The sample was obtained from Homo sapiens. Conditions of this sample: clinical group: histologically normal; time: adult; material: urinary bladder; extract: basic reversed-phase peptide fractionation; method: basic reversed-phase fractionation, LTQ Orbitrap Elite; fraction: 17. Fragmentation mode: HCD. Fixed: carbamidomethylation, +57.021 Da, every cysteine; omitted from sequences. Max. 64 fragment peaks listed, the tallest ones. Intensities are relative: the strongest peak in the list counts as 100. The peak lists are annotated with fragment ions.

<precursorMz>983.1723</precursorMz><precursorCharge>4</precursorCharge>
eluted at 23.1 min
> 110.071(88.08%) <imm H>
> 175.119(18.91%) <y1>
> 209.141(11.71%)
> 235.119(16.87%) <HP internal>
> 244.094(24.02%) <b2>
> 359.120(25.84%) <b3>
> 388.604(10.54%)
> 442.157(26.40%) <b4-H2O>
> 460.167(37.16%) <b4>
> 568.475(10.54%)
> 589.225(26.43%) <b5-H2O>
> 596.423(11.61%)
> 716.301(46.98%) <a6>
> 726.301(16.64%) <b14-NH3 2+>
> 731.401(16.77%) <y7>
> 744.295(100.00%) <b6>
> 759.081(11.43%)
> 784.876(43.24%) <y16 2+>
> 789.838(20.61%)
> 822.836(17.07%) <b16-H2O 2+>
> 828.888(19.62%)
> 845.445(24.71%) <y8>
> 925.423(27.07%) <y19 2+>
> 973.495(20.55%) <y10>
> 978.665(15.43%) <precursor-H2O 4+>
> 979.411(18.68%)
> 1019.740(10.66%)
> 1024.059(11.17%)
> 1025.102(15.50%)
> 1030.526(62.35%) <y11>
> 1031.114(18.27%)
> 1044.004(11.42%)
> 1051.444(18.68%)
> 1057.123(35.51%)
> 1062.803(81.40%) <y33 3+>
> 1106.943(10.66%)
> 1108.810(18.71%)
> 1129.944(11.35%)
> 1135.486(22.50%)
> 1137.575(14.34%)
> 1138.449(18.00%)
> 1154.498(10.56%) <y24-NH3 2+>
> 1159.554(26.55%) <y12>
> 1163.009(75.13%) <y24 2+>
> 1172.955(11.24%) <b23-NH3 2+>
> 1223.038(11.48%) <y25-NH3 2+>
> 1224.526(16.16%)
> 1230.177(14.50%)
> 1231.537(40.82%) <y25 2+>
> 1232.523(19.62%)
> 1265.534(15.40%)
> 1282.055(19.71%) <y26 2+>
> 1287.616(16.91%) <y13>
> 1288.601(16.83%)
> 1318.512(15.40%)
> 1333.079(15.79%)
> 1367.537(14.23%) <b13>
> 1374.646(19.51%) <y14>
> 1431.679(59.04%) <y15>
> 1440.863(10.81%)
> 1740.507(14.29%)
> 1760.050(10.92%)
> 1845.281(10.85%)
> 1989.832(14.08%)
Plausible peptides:
- DQDTFHPSGGSHTTHGSESDGHSHGSQEGGANTTSGPIR: probable, 90%
Modified residues: none | Chemical formula: C157H233N55O65 | Explained intensity: 67% | From protein: CD44 antigen (CD44, P16070) | Location: 605-643